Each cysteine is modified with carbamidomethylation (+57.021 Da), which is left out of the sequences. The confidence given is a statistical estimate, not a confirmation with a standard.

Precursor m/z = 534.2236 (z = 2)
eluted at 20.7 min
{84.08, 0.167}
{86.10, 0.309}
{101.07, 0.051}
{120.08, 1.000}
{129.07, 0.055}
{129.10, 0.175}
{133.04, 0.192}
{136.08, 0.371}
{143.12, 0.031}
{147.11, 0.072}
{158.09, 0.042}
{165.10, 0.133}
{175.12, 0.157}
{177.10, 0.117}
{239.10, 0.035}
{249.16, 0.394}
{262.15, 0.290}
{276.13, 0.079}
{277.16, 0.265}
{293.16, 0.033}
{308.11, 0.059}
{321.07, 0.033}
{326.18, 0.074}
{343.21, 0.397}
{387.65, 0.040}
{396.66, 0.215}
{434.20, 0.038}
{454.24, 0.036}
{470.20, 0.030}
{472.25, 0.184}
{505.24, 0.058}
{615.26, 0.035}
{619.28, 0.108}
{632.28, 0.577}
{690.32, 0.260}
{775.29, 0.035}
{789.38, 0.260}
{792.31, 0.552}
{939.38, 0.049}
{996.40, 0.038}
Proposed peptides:
1. AGFCCEPAR	secure, 99%
PTMs: only the fixed ones
Chemical formula: C43H66N14O14S2
Monoisotopic mass: 1066.4324 Da
Intensity explained: 56%
Cleavages seen: 7 of 8
Peak identities:
{84.08, 0.167} = ?
{86.10, 0.309} = ?
{101.07, 0.051} = a(2)+
{120.08, 1.000} = immonium F
{129.07, 0.055} = b(2)+
{129.10, 0.175} = ?
{133.04, 0.192} = immonium C(cam)
{136.08, 0.371} = ?
{143.12, 0.031} = ?
{147.11, 0.072} = ?
{158.09, 0.042} = y(1)-NH3+
{165.10, 0.133} = ?
{175.12, 0.157} = y(1)+
{177.10, 0.117} = ?
{239.10, 0.035} = ?
{249.16, 0.394} = ?
{262.15, 0.290} = ?
{276.13, 0.079} = b(3)+
{277.16, 0.265} = ?
{293.16, 0.033} = ?
{308.11, 0.059} = int(FC)
{321.07, 0.033} = int(CC)
{326.18, 0.074} = y(3)-NH3+
{343.21, 0.397} = y(3)+
{387.65, 0.040} = y(6)-H2O++
{396.66, 0.215} = y(6)++
{434.20, 0.038} = ?
{454.24, 0.036} = y(4)-H2O+
{470.20, 0.030} = y(7)++
{472.25, 0.184} = y(4)+
{505.24, 0.058} = ?
{615.26, 0.035} = y(5)-NH3+
{619.28, 0.108} = ?
{632.28, 0.577} = y(5)+
{690.32, 0.260} = ?
{775.29, 0.035} = y(6)-NH3+
{789.38, 0.260} = ?
{792.31, 0.552} = y(6)+
{939.38, 0.049} = y(7)+
{996.40, 0.038} = y(8)+
Probably mixed in: LYVANAGDSR, charge 2, m/z 533.27; its peaks: y(2)+ 262.15, b(2)+ 277.16, y(4)+ 434.20, y(5)+ 505.24, y(6)+ 619.28, y(7)+ 690.32, y(8)+ 789.38

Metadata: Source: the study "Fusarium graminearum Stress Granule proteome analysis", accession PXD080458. The sample was sourced from Fusarium graminearum. The study characterises heat shock-induced stress granule-like structures in the wheat pathogen Fusarium graminearum, using purification followed by RNA-seq and proteomics. Proteins in the stress granule-enriched fraction were compared with whole-cell lysate under heat shock to find putative stress granule components, such as the mRNA export factor FgYra1. Experimental condition: extract: stress granule-enriched fraction. The protein sample was treated with trypsin for digestion. Which instrument? Q Exactive.